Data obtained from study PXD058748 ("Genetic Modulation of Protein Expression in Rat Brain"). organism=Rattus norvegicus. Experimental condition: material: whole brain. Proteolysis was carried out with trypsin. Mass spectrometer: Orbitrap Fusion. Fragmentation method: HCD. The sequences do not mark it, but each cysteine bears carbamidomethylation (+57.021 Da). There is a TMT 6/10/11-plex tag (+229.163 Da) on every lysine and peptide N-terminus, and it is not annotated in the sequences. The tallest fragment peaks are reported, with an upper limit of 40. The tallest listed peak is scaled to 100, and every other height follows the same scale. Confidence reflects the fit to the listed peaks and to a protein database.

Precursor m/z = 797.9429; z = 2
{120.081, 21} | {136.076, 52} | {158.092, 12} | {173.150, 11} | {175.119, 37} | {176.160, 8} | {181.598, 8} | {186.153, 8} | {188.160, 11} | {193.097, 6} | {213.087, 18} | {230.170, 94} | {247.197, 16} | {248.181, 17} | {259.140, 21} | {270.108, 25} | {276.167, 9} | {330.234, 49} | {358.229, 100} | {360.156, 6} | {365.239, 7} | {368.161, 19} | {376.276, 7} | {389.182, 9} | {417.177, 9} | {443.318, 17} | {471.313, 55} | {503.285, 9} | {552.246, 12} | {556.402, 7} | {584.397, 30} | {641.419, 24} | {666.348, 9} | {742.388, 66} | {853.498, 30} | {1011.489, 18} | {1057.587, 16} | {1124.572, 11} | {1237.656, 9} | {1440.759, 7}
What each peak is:
175.119	y1 +R
276.167	y2 +T
742.388	y6
1011.489	y9 +GPD
1124.572	y10 +L
1237.656	y11 +L
358.229	b1 +Q
471.313	b2 +L
584.397	b3 +L
641.419	b4 +G
853.498	b6 +PD
1057.587	b8 +FG
158.092	y1-NH3
259.140	y2-NH3
330.234	a1
443.318	a2
556.402	a3
213.087	internal-PD
270.108	internal-GPD
360.156	internal-PDF
368.161	internal-FGY
417.177	internal-GPDF
120.081	immonium F
136.076	immonium Y
230.170	intact tag
Leading candidate: QLLGPDFGYVTR
Confidence: very high
PTMs: only the fixed ones | Precursor mass error: -0.3 ppm | Bonds covered: 8 of 11 | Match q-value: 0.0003 | From protein: Protein-arginine deiminase type-2 (Padi2, P20717) | Protein positions: 384-395 | Protein's organism: Rattus norvegicus | Order not shown by the fragments: P5-D6, F7-G8, Y9-V10